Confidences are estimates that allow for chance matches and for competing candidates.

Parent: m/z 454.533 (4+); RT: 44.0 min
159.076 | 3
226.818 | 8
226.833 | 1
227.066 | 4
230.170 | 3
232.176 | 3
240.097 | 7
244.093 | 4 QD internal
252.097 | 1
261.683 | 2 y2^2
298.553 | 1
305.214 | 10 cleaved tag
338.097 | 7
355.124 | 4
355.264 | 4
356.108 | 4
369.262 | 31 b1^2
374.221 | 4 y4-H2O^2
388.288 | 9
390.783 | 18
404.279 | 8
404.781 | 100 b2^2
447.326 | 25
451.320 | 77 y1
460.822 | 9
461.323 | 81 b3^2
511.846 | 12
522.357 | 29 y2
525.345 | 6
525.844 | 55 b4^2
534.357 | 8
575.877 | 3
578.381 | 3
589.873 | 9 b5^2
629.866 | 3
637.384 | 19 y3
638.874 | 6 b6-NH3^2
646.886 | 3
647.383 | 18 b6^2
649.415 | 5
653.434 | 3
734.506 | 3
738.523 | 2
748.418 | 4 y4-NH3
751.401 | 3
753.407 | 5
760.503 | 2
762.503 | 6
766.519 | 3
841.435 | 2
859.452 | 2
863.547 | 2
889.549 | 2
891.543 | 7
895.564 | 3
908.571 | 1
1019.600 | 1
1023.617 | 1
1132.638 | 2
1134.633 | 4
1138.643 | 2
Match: [+304.2071]-K[+304.2071]AIEQDAK[+304.2071] - almost certain, 99%
Monoisotopic mass: 1814.1083 Da; Bonds covered: 7 of 7

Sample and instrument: The peptides result from digestion with trypsin. Instrument | Orbitrap Fusion Lumos.